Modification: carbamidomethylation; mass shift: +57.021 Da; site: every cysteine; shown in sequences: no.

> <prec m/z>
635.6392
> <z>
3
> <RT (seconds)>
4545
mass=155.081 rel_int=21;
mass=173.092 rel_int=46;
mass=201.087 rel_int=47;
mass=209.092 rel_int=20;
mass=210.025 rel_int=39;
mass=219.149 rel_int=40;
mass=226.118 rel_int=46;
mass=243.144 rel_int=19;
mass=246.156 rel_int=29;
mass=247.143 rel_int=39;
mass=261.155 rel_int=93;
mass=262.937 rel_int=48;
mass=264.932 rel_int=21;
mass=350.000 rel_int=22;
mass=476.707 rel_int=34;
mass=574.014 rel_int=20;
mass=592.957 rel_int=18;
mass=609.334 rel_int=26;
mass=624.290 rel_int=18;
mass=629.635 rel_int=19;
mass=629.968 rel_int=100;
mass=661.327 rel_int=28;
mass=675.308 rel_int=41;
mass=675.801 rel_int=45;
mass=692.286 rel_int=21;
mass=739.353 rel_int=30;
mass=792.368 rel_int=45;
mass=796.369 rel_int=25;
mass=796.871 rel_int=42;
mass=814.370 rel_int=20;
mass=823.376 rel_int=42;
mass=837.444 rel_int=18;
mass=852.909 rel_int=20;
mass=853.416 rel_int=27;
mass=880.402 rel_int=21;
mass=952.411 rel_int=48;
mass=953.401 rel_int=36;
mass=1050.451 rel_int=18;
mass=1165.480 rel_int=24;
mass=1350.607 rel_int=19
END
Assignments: y2 +NK (261.155), y5 +ERD (661.327), y6 +M (792.368), y8 +EE (1050.451), y9 +D (1165.480), y11++ +AL (675.308), y12++ +K (739.353), y13++ +N (796.369), y14++ +L (852.909), b2 +EA (201.087), y2-H2O (243.144), b6-H2O (609.334), b8-H2O (837.444), b14-NH3++ (814.370), a2 (173.092), precursor-H2O+++ (629.635), precursor-NH3+++ (629.968), y13++ M+1 (796.871), y14++ M+1 (853.416)
ID: EALNKALDEEMERDNK (prob. 0.99)
Calculated monoisotopic mass: 1903.8946 Da
Intensity explained: 52%
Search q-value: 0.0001
Observed mass: 1903.896 Da

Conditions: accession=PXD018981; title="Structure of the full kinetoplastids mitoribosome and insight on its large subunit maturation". The study's record names Leishmania tarentolae and Trypanosoma cruzi cruzi. Proteolytic enzyme: trypsin. The spectra were recorded on Q Exactive.